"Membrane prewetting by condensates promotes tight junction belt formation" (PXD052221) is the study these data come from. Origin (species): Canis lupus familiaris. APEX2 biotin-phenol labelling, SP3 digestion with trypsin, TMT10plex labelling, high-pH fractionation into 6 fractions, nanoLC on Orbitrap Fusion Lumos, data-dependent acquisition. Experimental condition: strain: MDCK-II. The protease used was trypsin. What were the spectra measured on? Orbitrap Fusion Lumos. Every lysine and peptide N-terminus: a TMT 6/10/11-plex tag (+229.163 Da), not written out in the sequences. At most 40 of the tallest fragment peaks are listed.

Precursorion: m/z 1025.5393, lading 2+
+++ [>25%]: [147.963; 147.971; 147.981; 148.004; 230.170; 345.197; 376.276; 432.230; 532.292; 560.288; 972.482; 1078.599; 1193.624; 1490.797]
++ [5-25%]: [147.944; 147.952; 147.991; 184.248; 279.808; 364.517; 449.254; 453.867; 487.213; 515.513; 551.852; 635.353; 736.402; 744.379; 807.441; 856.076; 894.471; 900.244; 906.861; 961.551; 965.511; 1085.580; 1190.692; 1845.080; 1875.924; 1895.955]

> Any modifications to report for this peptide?
Modifications to report: none.

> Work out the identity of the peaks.
y1 = 376.28 | y4 = 635.35 | y5 = 736.40 | y6 = 807.44 | y7 = 894.47 | y8 = 965.51 | y9 = 1078.60 | y10 = 1193.62 | y13 = 1490.80 | b1 = 345.20 | b2 = 432.23 | b3 = 560.29 | b5 = 744.38 | b7 = 972.48 | b8 = 1085.58 | a3 = 532.29 | tag ion = 230.17

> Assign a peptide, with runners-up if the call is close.
DSQPSLDLASATSGDK
Est. probability: 99%

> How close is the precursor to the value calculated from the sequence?
That is an error of +0.4 ppm, since the calculated m/z is 1025.5389.

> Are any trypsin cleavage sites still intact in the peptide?
Count: 0.